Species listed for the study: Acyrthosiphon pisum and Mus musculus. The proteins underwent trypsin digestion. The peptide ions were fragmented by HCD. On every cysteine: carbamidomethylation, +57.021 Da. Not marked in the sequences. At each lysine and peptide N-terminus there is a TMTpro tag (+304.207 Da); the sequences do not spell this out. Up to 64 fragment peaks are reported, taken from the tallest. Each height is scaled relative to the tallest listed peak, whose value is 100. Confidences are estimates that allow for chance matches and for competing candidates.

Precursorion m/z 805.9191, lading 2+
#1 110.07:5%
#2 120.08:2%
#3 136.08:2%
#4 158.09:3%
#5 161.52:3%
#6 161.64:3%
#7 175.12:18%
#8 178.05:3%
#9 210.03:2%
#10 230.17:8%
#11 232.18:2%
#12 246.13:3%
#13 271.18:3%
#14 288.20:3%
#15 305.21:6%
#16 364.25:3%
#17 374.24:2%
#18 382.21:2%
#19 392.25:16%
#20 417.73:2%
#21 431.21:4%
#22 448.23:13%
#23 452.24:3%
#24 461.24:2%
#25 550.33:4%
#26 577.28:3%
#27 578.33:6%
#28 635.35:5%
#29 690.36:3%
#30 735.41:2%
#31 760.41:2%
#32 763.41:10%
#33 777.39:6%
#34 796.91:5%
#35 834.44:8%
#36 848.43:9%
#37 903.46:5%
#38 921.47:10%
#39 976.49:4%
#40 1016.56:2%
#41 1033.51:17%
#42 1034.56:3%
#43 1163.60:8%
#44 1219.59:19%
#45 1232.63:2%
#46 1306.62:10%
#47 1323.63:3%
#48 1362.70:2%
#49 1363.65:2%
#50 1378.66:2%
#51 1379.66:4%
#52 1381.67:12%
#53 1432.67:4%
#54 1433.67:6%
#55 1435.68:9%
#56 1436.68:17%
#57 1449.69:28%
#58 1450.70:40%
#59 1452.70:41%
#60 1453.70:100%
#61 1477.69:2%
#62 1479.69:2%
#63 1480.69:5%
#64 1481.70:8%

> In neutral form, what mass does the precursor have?
1609.824 Da; that is (m/z − 1.00728) times 2.

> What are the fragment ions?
{"y1 +R": 175.12, "y2 +L": 288.20, "y3 +C": 448.23, "y4 +E": 577.28, "y5 +L": 690.36, "y6 +S": 777.39, "y7 +A": 848.43, "y8 +Q": 976.49, "y9 +G": 1033.51, "y10 +W": 1219.59, "b1 +S": 392.25, "b2 +W": 578.33, "b3 +G": 635.35, "b4 +Q": 763.41, "b5 +A": 834.44, "b6 +S": 921.47, "b7 +L": 1034.56, "b8 +E": 1163.60, "b9 +C": 1323.63, "y1-NH3": 158.09, "y2-NH3": 271.18, "y3-NH3": 431.21, "b6-H2O": 903.46, "a1": 364.25, "a2": 550.33, "a4": 735.41, "prec-H2O^2+": 796.91, "whole tag": 305.21}

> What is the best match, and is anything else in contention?
SWGQASLECLR
Probability: 0.99

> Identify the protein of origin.
Macrophage mannose receptor 1 (Mrc1, Q61830, Mus musculus), residues 1254 to 1264.

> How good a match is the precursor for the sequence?
A theoretical m/z of 805.9176 puts the error at +1.8 ppm.

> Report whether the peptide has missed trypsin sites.
None present.